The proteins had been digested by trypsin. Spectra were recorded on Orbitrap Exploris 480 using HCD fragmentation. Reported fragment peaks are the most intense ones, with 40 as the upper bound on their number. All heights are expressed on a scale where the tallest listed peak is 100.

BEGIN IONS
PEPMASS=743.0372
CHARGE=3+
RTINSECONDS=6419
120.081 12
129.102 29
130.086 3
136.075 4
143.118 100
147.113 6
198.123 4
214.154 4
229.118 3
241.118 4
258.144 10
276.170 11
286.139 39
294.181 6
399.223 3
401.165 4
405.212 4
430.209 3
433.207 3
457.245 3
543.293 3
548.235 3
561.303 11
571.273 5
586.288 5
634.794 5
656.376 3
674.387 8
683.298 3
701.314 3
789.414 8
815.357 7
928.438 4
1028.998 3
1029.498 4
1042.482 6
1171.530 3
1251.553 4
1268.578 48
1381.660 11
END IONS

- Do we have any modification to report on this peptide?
  Yes, this peptide carries carbamidomethylation on the N-terminus.

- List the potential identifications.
  1. (cam)-IDLGDFKLPENLNDEYFK, probability 0.90

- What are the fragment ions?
  120.08 [immonium F] | 129.10 [y1-H2O] | 130.09 [y1-NH3] | 136.08 [immonium Y] | 143.12 [a1] | 147.11 [y1] | 229.12 [int. DL] | 258.14 [a2] | 276.17 [y2-H2O] | 286.14 [b2] | 294.18 [y2] | 399.22 [b3] | 401.17 [int. DLGD] | 433.21 [int. LGDF] | 457.25 [y3] | 571.27 [b5] | 586.29 [y4] | 634.79 [y10(2+)] | 683.30 [y5-H2O] | 701.31 [y5] | 815.36 [y6] | 928.44 [y7] | 1029.00 [y17(2+)] | 1029.50 [y17(2+) iso1] | 1042.48 [y8] | 1171.53 [y9] | 1251.55 [y10-NH3] | 1268.58 [y10] | 1381.66 [y11]

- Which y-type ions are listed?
  y1, y2, y3, y4, y5, y6, y7, y8, y9, y10, y11 and y17.

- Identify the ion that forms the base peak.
  That's a1 at m/z 143.118, in other words the first residue (I), charge 1+, minus CO.

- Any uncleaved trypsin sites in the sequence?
  1 skipped, after K7.